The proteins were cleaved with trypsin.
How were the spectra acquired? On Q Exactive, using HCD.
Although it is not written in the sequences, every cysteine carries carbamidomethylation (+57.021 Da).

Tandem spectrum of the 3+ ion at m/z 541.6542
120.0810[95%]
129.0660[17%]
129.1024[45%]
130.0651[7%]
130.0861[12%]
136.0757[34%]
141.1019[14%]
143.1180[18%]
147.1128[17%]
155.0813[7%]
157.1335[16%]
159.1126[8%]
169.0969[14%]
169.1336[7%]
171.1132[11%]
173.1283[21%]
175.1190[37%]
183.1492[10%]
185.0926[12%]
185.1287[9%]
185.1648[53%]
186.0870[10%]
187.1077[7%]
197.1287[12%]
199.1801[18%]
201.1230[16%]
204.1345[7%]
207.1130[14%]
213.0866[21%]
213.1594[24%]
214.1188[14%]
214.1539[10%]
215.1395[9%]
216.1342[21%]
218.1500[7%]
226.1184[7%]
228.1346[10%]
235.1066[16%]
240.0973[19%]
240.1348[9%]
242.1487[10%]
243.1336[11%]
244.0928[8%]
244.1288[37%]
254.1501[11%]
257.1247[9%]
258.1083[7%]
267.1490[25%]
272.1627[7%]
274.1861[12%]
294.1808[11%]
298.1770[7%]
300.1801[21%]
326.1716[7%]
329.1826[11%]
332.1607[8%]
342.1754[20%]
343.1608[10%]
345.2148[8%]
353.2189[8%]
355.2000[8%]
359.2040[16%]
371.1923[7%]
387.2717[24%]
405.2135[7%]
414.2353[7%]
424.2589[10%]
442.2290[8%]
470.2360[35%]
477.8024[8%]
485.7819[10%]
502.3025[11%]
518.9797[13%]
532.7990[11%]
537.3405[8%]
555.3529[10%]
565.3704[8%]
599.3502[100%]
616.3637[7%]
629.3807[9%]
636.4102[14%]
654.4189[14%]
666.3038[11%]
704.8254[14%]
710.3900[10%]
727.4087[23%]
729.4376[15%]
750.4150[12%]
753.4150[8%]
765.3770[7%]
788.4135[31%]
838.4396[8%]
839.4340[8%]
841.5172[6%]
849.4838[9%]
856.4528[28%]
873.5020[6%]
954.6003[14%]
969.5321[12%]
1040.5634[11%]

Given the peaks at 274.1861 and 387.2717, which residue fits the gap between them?
The spacing of 113.0856 matches leucine or isoleucine (L/I), whose residue mass is 113.0841.

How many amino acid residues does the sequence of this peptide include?
It contains 15 residues.

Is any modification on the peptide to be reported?
No, there is none to report.

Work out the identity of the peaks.
175.1190: y1 +R
274.1861: y2 +V
387.2717: y3 +L
502.3025: y4 +D
599.3502: y5 +P
300.1801: y5^2
727.4087: y6 +Q
856.4528: y7 +E
969.5321: y8 +I
1040.5634: y9 +A
213.1594: b2 +VI
654.4189: b7
710.3900: y6-NH3
355.2000: y6-H2O^2
838.4396: y7-H2O
565.3704: b6-H2O
636.4102: b7-H2O
185.1648: a2
254.1501: internal-LGT-H2O
272.1627: internal-LGT
326.1716: internal-PDL
329.1826: internal-GTVA
371.1923: internal-IEQ
442.2290: internal-AIEQ

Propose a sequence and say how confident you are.
VILGTVAIEQPDLVR
Confidence: secure

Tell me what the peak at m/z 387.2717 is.
The peak at m/z 387.2717 is assigned to y3, which represents the last 3 residues (LVR), charge 1+.